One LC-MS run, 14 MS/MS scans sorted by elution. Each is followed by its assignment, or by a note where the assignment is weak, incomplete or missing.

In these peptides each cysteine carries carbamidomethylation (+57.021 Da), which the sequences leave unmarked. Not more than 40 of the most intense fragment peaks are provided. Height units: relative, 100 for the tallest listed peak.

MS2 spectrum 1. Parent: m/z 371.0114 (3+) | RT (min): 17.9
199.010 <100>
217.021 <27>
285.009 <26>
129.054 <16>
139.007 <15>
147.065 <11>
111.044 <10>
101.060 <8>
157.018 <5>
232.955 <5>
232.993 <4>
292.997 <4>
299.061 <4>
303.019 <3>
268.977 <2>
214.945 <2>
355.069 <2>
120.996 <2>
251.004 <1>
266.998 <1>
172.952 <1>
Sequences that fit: unidentified

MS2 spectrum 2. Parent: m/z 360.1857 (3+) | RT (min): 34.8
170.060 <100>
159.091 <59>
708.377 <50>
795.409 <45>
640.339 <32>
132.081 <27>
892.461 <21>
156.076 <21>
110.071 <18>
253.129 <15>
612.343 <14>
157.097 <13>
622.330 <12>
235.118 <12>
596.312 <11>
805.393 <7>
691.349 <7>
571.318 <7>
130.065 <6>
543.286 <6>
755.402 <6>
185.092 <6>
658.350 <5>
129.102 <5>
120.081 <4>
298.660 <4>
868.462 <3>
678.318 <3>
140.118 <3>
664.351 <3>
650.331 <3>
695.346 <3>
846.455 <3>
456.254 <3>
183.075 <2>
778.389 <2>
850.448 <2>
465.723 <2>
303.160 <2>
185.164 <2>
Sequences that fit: no confident match

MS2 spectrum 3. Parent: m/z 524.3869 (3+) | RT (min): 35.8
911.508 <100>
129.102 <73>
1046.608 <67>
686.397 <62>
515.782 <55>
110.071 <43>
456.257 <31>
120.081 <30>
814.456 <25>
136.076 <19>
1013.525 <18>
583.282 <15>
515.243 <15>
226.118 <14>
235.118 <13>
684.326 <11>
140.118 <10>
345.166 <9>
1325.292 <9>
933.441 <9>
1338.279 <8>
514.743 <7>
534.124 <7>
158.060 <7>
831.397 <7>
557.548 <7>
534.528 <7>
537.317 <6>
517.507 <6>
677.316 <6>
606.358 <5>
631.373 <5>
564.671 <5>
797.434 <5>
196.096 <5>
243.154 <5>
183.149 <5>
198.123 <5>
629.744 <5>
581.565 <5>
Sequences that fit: unidentified

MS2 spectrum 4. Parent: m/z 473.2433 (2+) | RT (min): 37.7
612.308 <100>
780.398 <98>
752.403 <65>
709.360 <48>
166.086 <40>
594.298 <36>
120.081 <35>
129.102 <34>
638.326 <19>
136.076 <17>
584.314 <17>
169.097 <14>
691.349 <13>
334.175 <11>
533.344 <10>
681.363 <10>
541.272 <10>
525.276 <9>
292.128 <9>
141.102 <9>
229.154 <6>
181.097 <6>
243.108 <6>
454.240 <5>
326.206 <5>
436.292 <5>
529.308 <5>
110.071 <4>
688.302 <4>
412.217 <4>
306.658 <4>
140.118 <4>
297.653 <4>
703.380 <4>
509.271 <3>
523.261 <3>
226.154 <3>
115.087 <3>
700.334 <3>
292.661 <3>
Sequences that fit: {"PSPSRSPAF": 0.65, "AGVGQQAPAF": 0.15, "something else": 0.20}
The evidence is split between these peptides.
Peak labels under the best match:
120.081,imm(F)
141.102,internal PA-CO
166.086,y1
169.097,internal PA
297.653,b6-H2O²⁺
306.658,b6²⁺
334.175,y3
525.276,b5
584.314,a6
594.298,b6-H2O
612.308,b6
681.363,a7
691.349,b7-H2O
709.360,b7
752.403,a8
780.398,b8

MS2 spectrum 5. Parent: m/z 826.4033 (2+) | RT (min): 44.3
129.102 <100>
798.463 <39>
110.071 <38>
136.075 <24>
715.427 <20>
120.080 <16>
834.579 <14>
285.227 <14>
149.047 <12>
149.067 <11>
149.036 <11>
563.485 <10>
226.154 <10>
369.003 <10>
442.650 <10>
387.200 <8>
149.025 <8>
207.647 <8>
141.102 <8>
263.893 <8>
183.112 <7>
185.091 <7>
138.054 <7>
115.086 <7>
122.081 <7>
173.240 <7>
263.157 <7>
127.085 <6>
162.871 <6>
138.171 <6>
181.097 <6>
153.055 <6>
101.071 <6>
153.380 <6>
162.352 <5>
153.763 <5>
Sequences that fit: no peptide assigned

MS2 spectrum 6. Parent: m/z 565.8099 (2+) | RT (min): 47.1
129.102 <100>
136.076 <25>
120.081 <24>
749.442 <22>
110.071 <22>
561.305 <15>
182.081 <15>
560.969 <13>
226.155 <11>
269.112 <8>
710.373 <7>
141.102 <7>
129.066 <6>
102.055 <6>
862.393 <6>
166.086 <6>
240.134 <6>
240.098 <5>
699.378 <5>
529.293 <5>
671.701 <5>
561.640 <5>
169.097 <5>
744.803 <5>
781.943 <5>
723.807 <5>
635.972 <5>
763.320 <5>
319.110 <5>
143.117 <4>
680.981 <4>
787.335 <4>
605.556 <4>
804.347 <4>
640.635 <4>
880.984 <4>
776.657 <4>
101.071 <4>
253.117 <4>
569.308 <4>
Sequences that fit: no reliable match

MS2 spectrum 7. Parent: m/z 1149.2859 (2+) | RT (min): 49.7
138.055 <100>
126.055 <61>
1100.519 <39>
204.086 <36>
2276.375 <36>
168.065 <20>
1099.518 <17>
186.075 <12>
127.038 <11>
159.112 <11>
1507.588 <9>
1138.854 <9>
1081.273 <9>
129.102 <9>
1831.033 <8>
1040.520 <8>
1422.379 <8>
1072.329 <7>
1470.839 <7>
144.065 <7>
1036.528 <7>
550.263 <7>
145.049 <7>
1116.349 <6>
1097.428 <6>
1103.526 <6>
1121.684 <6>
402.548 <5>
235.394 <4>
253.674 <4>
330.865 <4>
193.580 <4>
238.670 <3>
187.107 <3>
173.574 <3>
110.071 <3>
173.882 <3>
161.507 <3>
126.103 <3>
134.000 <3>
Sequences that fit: unassigned

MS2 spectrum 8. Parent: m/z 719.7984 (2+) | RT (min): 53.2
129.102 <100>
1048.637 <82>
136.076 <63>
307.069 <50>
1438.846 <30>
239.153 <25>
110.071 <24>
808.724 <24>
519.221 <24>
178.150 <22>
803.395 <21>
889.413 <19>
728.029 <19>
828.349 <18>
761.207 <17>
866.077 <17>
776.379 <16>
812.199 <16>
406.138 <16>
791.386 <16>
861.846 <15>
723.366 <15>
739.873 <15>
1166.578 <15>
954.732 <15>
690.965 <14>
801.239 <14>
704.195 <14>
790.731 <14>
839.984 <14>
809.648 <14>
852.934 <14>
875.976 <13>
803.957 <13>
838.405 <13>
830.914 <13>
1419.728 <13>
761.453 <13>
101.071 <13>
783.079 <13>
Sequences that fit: not identified

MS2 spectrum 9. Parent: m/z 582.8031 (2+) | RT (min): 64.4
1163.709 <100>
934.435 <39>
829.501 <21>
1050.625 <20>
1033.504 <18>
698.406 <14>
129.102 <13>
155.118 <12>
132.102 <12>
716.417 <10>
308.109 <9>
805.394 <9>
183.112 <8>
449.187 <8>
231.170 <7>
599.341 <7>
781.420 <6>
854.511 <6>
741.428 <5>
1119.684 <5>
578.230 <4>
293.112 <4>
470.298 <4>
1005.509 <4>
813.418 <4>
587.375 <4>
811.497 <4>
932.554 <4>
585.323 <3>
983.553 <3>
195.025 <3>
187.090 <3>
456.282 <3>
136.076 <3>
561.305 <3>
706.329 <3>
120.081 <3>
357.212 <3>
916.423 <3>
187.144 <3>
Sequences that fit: unknown

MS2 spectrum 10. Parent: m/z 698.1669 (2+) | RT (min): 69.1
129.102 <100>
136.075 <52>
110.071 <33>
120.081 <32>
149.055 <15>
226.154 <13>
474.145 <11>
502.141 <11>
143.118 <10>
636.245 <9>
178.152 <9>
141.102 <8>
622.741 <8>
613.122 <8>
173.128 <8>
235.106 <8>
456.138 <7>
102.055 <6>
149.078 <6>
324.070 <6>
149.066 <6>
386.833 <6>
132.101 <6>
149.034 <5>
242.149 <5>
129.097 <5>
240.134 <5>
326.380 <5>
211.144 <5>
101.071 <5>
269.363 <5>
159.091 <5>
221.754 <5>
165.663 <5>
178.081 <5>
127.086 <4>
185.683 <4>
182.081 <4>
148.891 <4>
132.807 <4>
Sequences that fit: no peptide assigned

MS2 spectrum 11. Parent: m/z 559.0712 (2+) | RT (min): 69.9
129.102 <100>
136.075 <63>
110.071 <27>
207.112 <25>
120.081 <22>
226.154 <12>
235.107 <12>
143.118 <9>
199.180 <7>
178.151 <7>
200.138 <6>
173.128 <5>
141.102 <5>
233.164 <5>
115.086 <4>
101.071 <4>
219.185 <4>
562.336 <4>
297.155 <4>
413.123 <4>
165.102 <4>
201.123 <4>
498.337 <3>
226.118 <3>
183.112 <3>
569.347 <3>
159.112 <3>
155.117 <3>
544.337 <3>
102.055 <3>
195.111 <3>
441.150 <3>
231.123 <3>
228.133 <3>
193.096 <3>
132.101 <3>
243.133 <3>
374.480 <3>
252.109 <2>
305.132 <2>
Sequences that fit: not identified

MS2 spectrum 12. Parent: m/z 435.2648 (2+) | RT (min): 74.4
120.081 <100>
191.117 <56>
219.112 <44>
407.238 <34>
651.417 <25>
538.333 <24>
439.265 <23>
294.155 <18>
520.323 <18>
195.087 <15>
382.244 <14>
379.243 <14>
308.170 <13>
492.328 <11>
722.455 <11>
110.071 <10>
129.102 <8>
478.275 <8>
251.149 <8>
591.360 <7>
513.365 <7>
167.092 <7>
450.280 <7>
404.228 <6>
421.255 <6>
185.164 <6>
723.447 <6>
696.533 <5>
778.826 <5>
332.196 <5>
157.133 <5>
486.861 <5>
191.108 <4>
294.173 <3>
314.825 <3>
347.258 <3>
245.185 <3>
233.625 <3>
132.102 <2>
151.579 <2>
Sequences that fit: {"FALVGHLL": 0.99}
Bond coverage: 7 of 7
Peak labels:
110.071,imm(H)
120.081,imm(F)
132.102,y1
167.092,internal GH-CO
191.117,a2
195.087,internal GH
219.112,b2
245.185,y2
251.149,internal HL
294.155,internal VGH
308.170,internal GHL
332.196,b3
382.244,y3
407.238,internal LVGH
421.255,y4-H2O
439.265,y4
538.333,y5
651.417,y6
722.455,y7

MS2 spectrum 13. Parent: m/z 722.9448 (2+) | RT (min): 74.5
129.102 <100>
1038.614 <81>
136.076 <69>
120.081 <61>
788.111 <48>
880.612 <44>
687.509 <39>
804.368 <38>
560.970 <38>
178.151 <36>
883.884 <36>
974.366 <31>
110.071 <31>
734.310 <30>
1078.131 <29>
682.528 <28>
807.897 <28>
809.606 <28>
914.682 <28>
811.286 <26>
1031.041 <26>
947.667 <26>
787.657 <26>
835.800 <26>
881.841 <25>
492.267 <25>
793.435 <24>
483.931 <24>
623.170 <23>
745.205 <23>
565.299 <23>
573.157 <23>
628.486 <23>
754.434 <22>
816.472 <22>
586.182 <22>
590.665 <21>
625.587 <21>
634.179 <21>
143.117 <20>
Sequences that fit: no reliable match

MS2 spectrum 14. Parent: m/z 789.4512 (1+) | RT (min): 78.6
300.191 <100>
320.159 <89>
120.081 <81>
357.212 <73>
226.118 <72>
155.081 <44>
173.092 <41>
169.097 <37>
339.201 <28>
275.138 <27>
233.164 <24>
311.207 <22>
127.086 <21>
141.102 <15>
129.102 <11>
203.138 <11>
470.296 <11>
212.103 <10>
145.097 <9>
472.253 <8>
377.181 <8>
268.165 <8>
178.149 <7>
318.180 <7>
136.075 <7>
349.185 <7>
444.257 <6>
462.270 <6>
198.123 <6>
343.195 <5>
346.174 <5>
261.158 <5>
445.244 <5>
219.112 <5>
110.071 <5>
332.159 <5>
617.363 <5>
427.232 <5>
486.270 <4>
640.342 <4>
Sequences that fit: {"TAFIGPAL": 0.95}
Bond coverage: 5 of 7
Peak labels:
120.081,imm(F)
127.086,internal GP-CO
141.102,internal PA-CO
145.097,a2
155.081,internal GP
169.097,internal PA
173.092,b2
203.138,y2
219.112,internal AF
226.118,internal GPA
233.164,internal FI-CO
261.158,internal FI
268.165,internal IGP
300.191,y3
318.180,internal FIG
320.159,b3
339.201,y4-H2O
357.212,y4
470.296,y5
472.253,b5-H2O
617.363,y6
640.342,b7-H2O

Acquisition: Sample conditions: organism: Homo sapiens infected with Mycobacterium bovis BCG; strain: THP-1; material: macrophage-like cells (PMA-differentiated); treatment: infection with BCG-GFP; extract: HLA class I-bound peptides (W6/32 immunoprecipitation); fraction: pooled even HPLC fractions. The samples were not digested with a protease. Source instrument: Orbitrap Fusion Lumos.